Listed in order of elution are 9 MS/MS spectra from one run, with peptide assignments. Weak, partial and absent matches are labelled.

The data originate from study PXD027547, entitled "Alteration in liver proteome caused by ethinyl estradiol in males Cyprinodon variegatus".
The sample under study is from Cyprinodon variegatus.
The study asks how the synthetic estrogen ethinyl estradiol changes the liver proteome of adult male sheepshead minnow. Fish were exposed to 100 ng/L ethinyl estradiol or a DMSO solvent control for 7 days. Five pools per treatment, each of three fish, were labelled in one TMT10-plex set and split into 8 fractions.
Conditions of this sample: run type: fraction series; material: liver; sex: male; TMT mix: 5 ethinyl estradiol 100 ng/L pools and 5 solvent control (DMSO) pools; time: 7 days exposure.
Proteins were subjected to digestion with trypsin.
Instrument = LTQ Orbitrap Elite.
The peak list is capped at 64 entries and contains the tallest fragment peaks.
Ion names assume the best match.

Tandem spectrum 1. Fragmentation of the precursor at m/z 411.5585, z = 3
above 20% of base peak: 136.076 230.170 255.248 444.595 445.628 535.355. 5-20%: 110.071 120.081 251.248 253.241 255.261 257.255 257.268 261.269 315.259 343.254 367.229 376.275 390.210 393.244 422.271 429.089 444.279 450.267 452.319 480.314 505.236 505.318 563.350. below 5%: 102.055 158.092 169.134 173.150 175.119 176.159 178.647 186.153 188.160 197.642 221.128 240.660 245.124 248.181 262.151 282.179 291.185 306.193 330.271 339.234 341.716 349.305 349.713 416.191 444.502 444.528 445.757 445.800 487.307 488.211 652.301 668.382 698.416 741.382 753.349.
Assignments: 175.12: y1 +R, 262.15: y2 +S, 390.21: y3 +Q, 505.24: y4 +N(+0.98), 652.30: y5 +F, 753.35: y6 +T, 343.25: b1 +(+229.16)-I, 480.31: b2 +H, 240.66: b2++, 291.19: b3++ +T, 158.09: y1-NH3, 245.12: y2-NH3, 488.21: y4-NH3, 563.35: b3-H2O, 282.18: b3-H2O++, 315.26: a1, 452.32: a2, 110.07: H immonium, 120.08: F immonium, 230.17: tag ion
First choice: (+229.16)-IHTFN(+0.98)QSR [0.95]

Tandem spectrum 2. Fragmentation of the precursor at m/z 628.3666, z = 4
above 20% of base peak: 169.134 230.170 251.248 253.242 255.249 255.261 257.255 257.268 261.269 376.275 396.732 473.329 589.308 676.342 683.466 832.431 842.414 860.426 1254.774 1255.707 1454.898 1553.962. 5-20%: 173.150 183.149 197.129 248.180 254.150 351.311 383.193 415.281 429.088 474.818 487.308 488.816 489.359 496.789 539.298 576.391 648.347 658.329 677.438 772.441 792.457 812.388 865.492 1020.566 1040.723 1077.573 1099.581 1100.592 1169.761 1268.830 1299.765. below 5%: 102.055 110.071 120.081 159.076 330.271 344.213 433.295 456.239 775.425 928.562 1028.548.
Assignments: 376.28: y1 +K(+229.16), 473.33: y2 +P, 683.47: y4 +PL, 1040.72: y5 +K(+229.16), 1169.76: y6 +E, 1268.83: y7 +V, 1454.90: y9 +GE, 1553.96: y10 +V, 589.31: b5, 676.34: b6 +S, 860.43: b8 +PS, 658.33: b6-H2O, 842.41: b8-H2O, 648.35: a6, 832.43: a8, 254.15: internal PVG, 383.19: internal PVGE, 102.06: E immonium, 120.08: F immonium, 230.17: tag ion
First choice: IFRGDSPSPVGEVEK(+229.16)PLPK(+229.16) [0.99]

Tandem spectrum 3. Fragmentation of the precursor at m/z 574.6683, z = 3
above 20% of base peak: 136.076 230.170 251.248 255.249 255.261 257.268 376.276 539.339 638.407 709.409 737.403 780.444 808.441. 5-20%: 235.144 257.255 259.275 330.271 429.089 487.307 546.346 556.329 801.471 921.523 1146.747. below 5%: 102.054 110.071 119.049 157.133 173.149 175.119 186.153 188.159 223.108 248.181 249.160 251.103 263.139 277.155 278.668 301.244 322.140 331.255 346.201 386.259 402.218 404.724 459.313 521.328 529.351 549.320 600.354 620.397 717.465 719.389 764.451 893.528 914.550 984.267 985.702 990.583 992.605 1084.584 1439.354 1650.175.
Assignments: 376.28: y1 +K(+229.16), 539.34: y2 +Y, 638.41: y3 +V, 801.47: y4 +Y, 914.55: y5 +I, 487.31: b2 +K(+229.16)E, 737.40: b4 +SY, 808.44: b5 +A, 404.72: b5++, 921.52: b6 +I, 1084.58: b7 +Y, 521.33: y2-H2O, 620.40: y3-H2O, 556.33: b3-H2O, 278.67: b3-H2O++, 719.39: b4-H2O, 330.27: a1, 459.31: a2, 546.35: a3, 709.41: a4, 780.44: a5, 893.53: a6, 223.11: internal SY-CO, 235.14: internal YV-CO, 249.16: internal IY-CO, 251.10: internal SY, 263.14: internal YV, 277.16: internal IY, 322.14: internal SYA, 102.05: E immonium, 136.08: Y immonium, 230.17: tag ion
First choice: K(+229.16)ESYAIYVYK(+229.16) [0.95]

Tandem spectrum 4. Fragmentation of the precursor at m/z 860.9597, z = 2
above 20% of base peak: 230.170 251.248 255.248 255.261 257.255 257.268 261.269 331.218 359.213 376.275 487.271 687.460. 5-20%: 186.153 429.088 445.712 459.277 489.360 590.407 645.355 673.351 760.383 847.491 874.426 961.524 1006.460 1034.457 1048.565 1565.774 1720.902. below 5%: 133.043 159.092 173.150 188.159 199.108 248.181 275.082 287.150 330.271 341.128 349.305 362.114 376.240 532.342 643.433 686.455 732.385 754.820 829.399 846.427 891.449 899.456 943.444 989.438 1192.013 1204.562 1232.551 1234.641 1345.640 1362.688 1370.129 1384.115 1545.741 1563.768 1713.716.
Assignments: 376.28: y1 +K(+229.16), 489.36: y2 +L, 590.41: y3 +T, 687.46: y4 +P, 847.49: y5 +C(+57.02), 1048.57: y7 +SN, 1234.64: y8 +W, 359.21: b1 +(+229.16)-E, 487.27: b2 +Q, 673.35: b3 +W, 760.38: b4 +S, 874.43: b5 +N, 1034.46: b6 +C(+57.02), 1232.55: b8 +PT, 1345.64: b9 +L, 331.22: a1, 459.28: a2, 645.36: a3, 732.39: a4, 846.43: a5, 1006.46: a6, 1204.56: a8, 1720.90: p, 362.11: internal SNC(+57.02), 133.04: C(cam) immonium, 159.09: W immonium, 230.17: tag ion
First choice: (+229.16)-EQWSNC(+57.02)PTLK(+229.16) [0.75]

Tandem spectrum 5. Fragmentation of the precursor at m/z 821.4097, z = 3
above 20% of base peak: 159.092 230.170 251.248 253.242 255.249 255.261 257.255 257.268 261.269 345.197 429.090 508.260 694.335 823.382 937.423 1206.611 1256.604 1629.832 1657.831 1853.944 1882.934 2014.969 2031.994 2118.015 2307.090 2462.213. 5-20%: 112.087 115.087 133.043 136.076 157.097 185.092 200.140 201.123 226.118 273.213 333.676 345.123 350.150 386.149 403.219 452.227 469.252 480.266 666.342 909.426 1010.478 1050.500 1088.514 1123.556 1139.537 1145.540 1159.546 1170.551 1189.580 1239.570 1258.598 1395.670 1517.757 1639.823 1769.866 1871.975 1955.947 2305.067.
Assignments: 403.22: y4, 1088.51: y10, 1159.55: y11 +A, 1256.60: y12 +P, 1639.82: y15 +NIR, 2118.02: y18 +YWE, 345.20: b1 +(+229.16)-D, 508.26: b2 +Y, 694.34: b3 +W, 823.38: b4 +E, 937.42: b5 +N, 1050.50: b6 +I, 1206.61: b7 +R, 201.12: y2-H2O, 1239.57: y12-NH3, 1395.67: y13-NH3, 1189.58: b7-NH3, 1657.83: b12-NH3, 1882.93: b14-NH3, 480.27: a2, 666.34: a3, 909.43: a5, 2462.21: p, 345.12: internal C(+57.02)PS, 386.15: internal PQC(+57.02), 469.25: internal PASGR, 112.09: R-NH3 immonium, 133.04: C(cam) immonium, 136.08: Y immonium, 159.09: W immonium, 230.17: tag ion
First choice: (+229.16)-DYWENIRPASGRPQC(+57.02)PSLS [0.99]

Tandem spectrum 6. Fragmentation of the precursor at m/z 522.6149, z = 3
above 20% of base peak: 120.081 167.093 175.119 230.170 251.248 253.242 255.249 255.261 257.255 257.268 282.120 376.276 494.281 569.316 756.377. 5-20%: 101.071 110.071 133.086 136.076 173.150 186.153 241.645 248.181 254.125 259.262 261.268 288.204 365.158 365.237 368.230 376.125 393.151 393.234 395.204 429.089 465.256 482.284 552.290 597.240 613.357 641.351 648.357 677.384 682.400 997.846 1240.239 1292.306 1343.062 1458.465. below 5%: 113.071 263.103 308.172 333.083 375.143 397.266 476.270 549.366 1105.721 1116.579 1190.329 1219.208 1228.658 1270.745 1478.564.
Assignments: 175.12: y1 +R, 288.20: y2 +L, 482.28: y3 +H(+57.02), 241.65: y3++, 569.32: y4 +S, 682.40: y5 +L, 393.23: b1 +(+229.16)-Y, 494.28: b2 +T, 641.35: b3 +F, 756.38: b4 +D, 465.26: y3-NH3, 552.29: y4-NH3, 476.27: b2-H2O, 365.24: a1, 613.36: a3, 395.20: internal LSH(+57.02), 101.07: Q immonium, 110.07: H immonium, 120.08: F immonium, 136.08: Y immonium, 230.17: tag ion
First choice: (+229.16)-YTFDQLSH(+57.02)LR [0.90]

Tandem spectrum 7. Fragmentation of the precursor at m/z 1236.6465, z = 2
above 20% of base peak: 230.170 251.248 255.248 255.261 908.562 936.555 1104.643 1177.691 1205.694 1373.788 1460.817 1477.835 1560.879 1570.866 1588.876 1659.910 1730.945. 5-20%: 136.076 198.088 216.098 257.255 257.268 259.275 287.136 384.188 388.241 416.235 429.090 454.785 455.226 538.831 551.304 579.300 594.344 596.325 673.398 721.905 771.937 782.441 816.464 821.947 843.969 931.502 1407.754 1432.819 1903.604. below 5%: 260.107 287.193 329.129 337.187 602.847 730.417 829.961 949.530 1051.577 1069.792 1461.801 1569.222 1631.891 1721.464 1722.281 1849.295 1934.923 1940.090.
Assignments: 287.19: b1 +(+229.16)-G, 416.24: b2 +E, 579.30: b3 +Y, 936.56: b4 +K(+229.16), 1104.64: b6 +PA, 1205.69: b7 +T, 1373.79: b9 +PA, 1460.82: b10 +S, 1588.88: b11 +Q, 1659.91: b12 +A, 1730.95: b13 +A, 931.50: b14++ +M, 721.91: b10-H2O++, 1570.87: b11-H2O, 821.95: b12-NH3++, 388.24: a2, 551.30: a3, 908.56: a4, 1432.82: a10, 1560.88: a11, 198.09: internal SQ-H2O, 216.10: internal SQ, 260.11: internal MQ, 287.14: internal ASQ, 384.19: internal PASQ, 455.23: internal PASQA, 136.08: Y immonium, 230.17: tag ion
First choice: (+229.16)-GEYK(+229.16)PATPASQAAMQSLYT [0.99]

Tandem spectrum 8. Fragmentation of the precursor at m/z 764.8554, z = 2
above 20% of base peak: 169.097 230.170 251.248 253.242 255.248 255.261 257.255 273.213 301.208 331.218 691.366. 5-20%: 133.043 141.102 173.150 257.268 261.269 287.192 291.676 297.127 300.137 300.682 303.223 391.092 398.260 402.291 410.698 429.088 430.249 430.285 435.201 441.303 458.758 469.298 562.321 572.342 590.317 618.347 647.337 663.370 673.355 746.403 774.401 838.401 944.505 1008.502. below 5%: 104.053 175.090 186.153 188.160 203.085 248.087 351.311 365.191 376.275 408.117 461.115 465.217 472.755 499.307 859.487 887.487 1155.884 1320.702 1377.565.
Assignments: 248.09: y2 +ND, 408.12: y3 +C(+57.02), 331.22: b1 +(+229.16)-T, 430.29: b2 +V, 590.32: b3 +C(+57.02), 691.37: b4 +T, 838.40: b5 +M(+15.99), 1008.50: b7 +LG, 391.09: y3-NH3, 673.36: b4-H2O, 774.40: b5-CH4SO, 887.49: b6-CH4SO, 944.51: b7-CH4SO, 303.22: a1, 402.29: a2, 562.32: a3, 663.37: a4, 104.05: M immonium, 133.04: C(cam) immonium, 230.17: tag ion
First choice: (+229.16)-TVC(+57.02)TM(+15.99)LGLC(+57.02)ND [0.99]

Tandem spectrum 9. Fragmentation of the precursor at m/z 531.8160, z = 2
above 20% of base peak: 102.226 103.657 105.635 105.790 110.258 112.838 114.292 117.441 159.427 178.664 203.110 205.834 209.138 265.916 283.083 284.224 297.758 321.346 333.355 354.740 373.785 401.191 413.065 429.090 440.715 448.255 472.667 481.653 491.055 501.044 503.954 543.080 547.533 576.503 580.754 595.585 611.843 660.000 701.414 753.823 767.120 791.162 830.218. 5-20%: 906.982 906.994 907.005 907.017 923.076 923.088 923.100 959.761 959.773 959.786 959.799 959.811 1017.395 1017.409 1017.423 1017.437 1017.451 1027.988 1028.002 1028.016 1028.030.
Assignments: no assignments
First choice: no confident match